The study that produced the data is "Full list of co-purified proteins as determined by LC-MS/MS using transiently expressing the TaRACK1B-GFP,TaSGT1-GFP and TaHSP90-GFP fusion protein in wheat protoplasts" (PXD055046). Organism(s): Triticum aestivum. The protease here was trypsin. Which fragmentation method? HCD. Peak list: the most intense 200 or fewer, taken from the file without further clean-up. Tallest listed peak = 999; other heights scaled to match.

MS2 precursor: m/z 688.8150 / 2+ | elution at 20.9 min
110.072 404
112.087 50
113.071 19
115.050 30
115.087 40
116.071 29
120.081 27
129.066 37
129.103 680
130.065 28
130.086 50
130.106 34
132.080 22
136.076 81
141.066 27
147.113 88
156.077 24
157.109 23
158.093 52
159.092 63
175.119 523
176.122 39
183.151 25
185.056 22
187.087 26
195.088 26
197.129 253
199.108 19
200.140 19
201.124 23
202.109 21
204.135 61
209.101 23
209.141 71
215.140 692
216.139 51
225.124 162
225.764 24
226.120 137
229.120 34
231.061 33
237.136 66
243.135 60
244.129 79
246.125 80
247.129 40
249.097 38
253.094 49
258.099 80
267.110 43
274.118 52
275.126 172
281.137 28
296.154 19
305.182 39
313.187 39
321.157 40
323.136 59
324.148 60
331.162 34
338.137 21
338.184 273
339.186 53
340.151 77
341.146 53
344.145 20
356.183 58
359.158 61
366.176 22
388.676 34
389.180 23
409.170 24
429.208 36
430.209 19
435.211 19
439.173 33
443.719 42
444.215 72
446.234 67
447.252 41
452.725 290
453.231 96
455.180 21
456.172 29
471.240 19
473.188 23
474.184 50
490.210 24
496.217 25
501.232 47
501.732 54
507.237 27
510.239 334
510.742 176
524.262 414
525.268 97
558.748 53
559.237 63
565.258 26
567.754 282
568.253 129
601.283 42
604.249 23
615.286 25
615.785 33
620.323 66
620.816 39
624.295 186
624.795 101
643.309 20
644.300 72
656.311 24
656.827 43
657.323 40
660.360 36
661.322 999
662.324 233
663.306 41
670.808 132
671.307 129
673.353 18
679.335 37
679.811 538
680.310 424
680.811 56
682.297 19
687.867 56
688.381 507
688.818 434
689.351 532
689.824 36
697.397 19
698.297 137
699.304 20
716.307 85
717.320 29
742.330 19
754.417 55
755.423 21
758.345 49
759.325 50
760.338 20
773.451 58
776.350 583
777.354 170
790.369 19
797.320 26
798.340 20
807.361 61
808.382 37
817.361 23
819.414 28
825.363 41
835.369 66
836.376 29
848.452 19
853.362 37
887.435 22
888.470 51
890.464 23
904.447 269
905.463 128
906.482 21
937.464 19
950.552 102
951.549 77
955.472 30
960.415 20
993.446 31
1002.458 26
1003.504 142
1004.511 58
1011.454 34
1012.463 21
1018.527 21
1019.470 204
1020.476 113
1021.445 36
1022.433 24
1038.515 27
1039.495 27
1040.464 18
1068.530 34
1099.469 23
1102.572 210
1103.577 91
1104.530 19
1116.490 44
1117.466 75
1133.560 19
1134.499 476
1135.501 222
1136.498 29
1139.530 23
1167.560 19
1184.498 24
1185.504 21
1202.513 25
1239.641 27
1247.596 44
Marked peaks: immonium H at 110.072, immonium R-NH3 at 112.087, immonium Y at 136.076, y(1)-H2O at 157.109, y(1)-NH3 at 158.093, immonium W at 159.092, y(1) at 175.119, y(1) iso1 at 176.122, int. ID-CO at 201.124, a(2) at 215.140, b(2)-H2O at 225.124, int. ID at 229.120, int. DD at 231.061, b(2) at 243.135, int. DK at 244.129, int. DH at 253.094, y(2)-NH3 at 321.157, int. HW at 324.148, y(2) at 338.184, y(2) iso1 at 339.186, b(3)-H2O at 340.151, int. IDD at 344.145, int. DDK at 359.158, y(5)++ at 388.676, y(5)++ iso1 at 389.180, int. DHW at 439.173, y(6)-H2O++ at 443.719, y(6)-NH3++ at 444.215, y(6)++ at 452.725, y(6)++ iso1 at 453.231, b(4)-H2O at 455.180, b(4) at 473.188, int. DDKD at 474.184, int. DKDH at 496.217, y(7)-H2O++ at 501.232, y(7)-NH3++ at 501.732, y(3)-NH3 at 507.237, y(7)++ at 510.239, y(7)++ iso1 at 510.742, y(3) at 524.262, y(3) iso1 at 525.268, y(8)-H2O++ at 558.748, y(8)-NH3++ at 559.237, y(8)++ at 567.754, y(8)++ iso1 at 568.253, b(5) at 601.283, y(9)-H2O++ at 615.286, y(9)-NH3++ at 615.785, y(9)++ at 624.295, y(9)++ iso1 at 624.795, y(4)-H2O at 643.309, y(4)-NH3 at 644.300, y(4) at 661.322, y(4) iso1 at 662.324, parent-H2O++ at 679.811, parent-H2O++ iso1 at 680.310, parent-H2O++ iso2 at 680.811, parent++ at 688.818, b(6)-H2O at 698.297, b(6)-H2O iso1 at 699.304, b(6) at 716.307, y(5)-H2O at 758.345, y(5)-NH3 at 759.325, y(5) at 776.350, y(5) iso1 at 777.354, b(7)-H2O at 835.369, b(7)-H2O iso1 at 836.376, b(7) at 853.362, y(6) at 904.447, y(7) at 1019.470, y(7) iso1 at 1020.476, b(8)-H2O at 1021.445, b(8)-NH3 at 1022.433, y(8)-H2O at 1116.490, y(8)-NH3 at 1117.466, y(8) at 1134.499, y(8) iso1 at 1135.501, y(8) iso2 at 1136.498, b(9)-H2O at 1184.498, b(9)-H2O iso1 at 1185.504, b(9) at 1202.513, y(9) at 1247.596
Matches:
- EIDDKDHWYR | low, 50%
- ELDDKDHWYR | low, 50%
Observed mass: 1375.615 Da